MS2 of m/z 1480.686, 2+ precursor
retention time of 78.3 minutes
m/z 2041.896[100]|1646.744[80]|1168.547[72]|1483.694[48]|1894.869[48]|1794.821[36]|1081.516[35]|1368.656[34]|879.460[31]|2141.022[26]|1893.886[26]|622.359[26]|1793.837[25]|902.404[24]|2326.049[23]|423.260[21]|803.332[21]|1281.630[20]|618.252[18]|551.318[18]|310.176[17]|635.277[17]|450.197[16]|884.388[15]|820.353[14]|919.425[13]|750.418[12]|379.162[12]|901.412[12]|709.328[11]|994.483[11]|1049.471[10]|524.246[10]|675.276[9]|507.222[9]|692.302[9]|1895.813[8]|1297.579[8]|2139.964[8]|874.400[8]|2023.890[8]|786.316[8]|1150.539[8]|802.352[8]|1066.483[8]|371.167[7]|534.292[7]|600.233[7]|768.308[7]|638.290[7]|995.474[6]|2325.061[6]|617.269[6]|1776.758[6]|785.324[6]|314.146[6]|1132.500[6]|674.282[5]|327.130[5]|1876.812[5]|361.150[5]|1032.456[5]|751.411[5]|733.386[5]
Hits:
1) YTNAGQGQVFTFYDSLSSDEQAQLYK | very strong, 99%
Modifications: none | Monoisotopic mass: 2959.3512 Da | Matched intensity: 72% | Bonds covered: 22 of 25 | Stretches of unproven order: Y1-N3, Y25-K26
Ion assignments:
310.176: y2
314.146: internal QGQ
361.150: b3-18
371.167: internal NAGQ
379.162: b3
423.260: y3
450.197: b4
507.222: b5
534.292: y4-17
551.318: y4
617.269: b6-18
618.252: b6-17
622.359: y5
635.277: b6
674.282: b7-18
675.276: b7-17
692.302: b7
733.386: y6-17
750.418: y6
802.352: b8-18
803.332: b8-17
820.353: b8
879.460: y7
901.412: b9-18
902.404: b9-17
919.425: b9
994.483: y8
1049.471: b10-17
1066.483: b10
1081.516: y9
1168.547: y10
1281.630: y11
1297.579: b12-17
1368.656: y12
1483.694: y13
1646.744: y14
1793.837: y15
1894.869: y16
2141.022: y18
2326.049: y20

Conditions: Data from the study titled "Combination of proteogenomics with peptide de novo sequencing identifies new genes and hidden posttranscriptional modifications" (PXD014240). Source species: Sordaria macrospora. Protein digestion was performed with trypsin.